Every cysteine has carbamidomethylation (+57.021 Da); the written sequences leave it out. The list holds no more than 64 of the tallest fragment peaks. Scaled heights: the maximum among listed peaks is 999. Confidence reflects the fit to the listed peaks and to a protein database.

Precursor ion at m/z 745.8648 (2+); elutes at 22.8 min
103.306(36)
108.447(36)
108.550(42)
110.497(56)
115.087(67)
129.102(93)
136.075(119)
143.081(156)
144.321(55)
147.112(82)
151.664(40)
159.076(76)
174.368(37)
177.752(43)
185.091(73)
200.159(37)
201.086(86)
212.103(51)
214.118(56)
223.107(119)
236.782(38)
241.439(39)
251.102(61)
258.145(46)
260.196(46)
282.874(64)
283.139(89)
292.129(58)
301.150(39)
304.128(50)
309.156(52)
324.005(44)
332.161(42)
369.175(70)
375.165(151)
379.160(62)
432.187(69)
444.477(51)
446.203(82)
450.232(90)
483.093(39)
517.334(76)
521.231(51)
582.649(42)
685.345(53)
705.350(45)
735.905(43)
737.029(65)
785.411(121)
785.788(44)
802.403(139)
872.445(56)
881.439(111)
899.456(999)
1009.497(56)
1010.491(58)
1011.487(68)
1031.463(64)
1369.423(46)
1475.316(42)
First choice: AAASYQPPNTGAGASK
Confidence: 0.90
Also possible: nothing close
Mods: none; Precursor mass error: -0.7 ppm; Backbone bonds with an ion: 7 of 15; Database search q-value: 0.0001
Fragment annotation:
m/z 115.09: a2
m/z 129.10: y1-H2O
m/z 136.08: Imm-Y
m/z 143.08: b2
m/z 147.11: y1
m/z 159.08: internal AS
m/z 212.10: internal PN
m/z 214.12: b3
m/z 223.11: internal SY-CO
m/z 251.10: internal SY
m/z 283.14: b4-H2O
m/z 292.13: internal YQ
m/z 301.15: b4
m/z 309.16: internal PPN
m/z 379.16: internal SYQ
m/z 446.20: b5-H2O
m/z 450.23: y10²⁺
m/z 705.35: y8
m/z 802.40: y9
m/z 881.44: y10-H2O
m/z 899.46: y10
m/z 1009.50: y11-H2O
m/z 1010.49: y11-NH3
m/z 1011.49: y11-NH3 isotope

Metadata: Sample origin: Sparus aurata. Peptides were produced with trypsin as the protease. Data acquired on Q Exactive.